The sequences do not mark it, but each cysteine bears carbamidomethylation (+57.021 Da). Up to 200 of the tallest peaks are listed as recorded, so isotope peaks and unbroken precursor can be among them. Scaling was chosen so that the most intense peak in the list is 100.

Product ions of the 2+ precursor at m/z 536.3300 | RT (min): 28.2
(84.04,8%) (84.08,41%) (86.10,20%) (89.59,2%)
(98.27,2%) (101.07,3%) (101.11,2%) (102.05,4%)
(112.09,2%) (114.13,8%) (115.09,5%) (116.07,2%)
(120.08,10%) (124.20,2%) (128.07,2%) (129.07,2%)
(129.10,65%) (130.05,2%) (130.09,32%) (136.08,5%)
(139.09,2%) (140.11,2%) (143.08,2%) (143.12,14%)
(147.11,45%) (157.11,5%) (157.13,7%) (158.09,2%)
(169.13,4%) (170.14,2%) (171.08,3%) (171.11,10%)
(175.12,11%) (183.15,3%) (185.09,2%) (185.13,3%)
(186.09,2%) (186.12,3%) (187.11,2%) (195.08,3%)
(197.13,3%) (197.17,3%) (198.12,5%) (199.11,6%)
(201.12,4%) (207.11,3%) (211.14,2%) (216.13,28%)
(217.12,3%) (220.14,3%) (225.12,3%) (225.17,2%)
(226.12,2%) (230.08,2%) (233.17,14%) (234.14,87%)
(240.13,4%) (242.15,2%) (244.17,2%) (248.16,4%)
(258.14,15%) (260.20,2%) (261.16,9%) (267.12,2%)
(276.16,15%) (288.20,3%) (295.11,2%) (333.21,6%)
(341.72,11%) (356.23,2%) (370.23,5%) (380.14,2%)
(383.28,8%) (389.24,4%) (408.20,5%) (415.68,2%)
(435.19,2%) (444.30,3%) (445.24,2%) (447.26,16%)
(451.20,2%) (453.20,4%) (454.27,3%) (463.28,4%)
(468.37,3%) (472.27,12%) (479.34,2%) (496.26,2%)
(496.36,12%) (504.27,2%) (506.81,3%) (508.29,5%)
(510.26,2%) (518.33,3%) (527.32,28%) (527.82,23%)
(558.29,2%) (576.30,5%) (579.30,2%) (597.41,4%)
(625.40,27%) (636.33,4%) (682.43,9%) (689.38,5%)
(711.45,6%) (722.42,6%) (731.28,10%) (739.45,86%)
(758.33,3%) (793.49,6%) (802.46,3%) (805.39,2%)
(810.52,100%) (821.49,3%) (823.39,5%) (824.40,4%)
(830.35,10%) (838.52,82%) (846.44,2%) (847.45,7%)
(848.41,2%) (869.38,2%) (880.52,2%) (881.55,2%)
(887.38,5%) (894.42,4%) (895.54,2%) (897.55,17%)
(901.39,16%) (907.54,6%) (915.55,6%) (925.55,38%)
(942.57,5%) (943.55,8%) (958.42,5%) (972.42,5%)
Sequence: RLILEGGVSK
Match confidence: confident, 99%
Modifications: none
Molecular formula: C47H86N14O14
Theoretical neutral mass: 1070.6448 Da
Mass error: +0.6 ppm
Matched intensity: 68%
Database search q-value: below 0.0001
Source protein: Ascorbate transporter (KIW84_033599, A0A9D4XX09)
Location: 335-344
Neutral mass: 1070.645 Da
Residues whose order the peaks leave open: none
Annotated peaks: 810.52 -> a8, 234.14 -> y2, 739.45 -> b7, 838.52 -> b8, 129.10 -> y1-H2O, 147.11 -> y1, 84.08 -> immonium K-NH3, 925.55 -> b9, 130.09 -> y1-NH3, 527.32 -> precursor-H2O^2, 216.13 -> y2-H2O, 625.40 -> b5, 527.82 -> precursor-NH3^2, 86.10 -> immonium L/I, 897.55 -> a9, 447.26 -> y5, 496.36 -> b4, 341.72 -> b6^2, 682.43 -> b6, 84.04 -> immonium E-H2O, 383.28 -> b3, 711.45 -> a7, 907.54 -> b9-H2O, 722.42 -> b7-NH3, 915.55 -> y9, 333.21 -> y3, 689.38 -> y7, 370.23 -> b7^2, 576.30 -> y6, 102.05 -> immonium E, 597.41 -> a5, 463.28 -> b9^2, 454.27 -> b9-H2O^2, 802.46 -> y8, 468.37 -> a4, 821.49 -> b8-NH3, 217.12 -> y2-NH3, 112.09 -> immonium R-NH3, 101.11 -> immonium K, 558.29 -> y6-H2O, 187.11 -> internal-VS, 479.34 -> b4-NH3

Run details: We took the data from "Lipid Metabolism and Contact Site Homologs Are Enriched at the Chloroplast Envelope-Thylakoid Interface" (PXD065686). This one is from Lathyrus oleraceus. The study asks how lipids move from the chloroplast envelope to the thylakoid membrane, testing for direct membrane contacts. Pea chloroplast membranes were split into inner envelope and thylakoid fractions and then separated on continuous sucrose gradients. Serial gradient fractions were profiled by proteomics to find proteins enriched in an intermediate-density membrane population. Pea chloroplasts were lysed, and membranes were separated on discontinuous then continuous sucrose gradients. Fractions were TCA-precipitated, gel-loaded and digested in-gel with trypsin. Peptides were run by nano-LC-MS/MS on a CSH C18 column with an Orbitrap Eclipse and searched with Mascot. Recorded for this sample: material: chloroplast membrane fraction; extract: sucrose gradient membrane fraction, in-gel tryptic digest. Protease for the digest: trypsin. MS used: Orbitrap Eclipse.